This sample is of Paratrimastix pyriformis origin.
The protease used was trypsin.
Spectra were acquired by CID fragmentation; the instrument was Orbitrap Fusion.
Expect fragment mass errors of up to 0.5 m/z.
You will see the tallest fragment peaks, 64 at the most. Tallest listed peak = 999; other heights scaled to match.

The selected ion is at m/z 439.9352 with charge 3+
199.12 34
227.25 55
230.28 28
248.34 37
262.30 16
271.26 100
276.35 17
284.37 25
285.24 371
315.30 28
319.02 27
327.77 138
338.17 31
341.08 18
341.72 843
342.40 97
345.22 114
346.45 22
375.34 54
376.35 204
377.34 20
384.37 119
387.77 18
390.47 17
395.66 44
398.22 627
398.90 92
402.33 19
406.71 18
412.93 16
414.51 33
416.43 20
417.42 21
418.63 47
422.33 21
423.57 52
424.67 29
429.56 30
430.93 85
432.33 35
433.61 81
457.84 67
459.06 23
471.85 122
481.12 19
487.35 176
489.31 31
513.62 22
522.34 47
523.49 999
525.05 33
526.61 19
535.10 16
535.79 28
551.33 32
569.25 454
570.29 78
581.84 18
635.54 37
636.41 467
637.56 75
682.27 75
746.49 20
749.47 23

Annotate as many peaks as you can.
285.24 -> b3++, 341.72 -> b4++, 345.22 -> b1, 375.34 -> y4++, 376.35 -> y1, 377.34 -> y1 13C, 398.22 -> b5++, 432.33 -> b2, 471.85 -> b6++, 487.35 -> y6++, 523.49 -> y2, 551.33 -> b3-H2O, 569.25 -> b3, 570.29 -> b3 13C, 636.41 -> y3, 637.56 -> y3 13C, 682.27 -> b4, 749.47 -> y4

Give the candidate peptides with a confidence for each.
[TMT6plex]-DSHLLFK[TMT6plex]
P(correct): 99%

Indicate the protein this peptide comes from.
DNA double-strand break repair Rad50 ATPase (PAPYR_5885, A0ABQ8UKV2), residues 635 to 641.